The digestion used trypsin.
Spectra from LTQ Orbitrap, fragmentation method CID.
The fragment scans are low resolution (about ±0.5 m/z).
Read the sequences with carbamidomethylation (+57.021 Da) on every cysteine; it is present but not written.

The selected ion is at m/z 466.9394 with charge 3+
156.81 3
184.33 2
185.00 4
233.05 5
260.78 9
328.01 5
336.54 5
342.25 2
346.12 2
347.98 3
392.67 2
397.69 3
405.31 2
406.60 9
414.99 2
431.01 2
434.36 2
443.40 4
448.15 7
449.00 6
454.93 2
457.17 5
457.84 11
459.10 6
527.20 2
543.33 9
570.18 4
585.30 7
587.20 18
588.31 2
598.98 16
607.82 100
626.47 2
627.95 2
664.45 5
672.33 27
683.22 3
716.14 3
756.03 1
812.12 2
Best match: ALEKQLEQLQAK
Match confidence: 0.99
Modifications: none; Chemical formula: C61H107N17O20; Explained intensity: 58%; Backbone bonds with an ion: 7 of 11
Labelled peaks: y10(2+) = 607.82, y5 = 587.20, y10-H2O(2+) = 598.98, y9(2+) = 543.33, y4 = 459.10, y3-H2O = 328.01, y11(2+) = 664.45, b2 = 185.00, b6 = 683.22, y6 = 716.14, b7-H2O(2+) = 397.69, y3 = 346.12, y5 M+1 = 588.31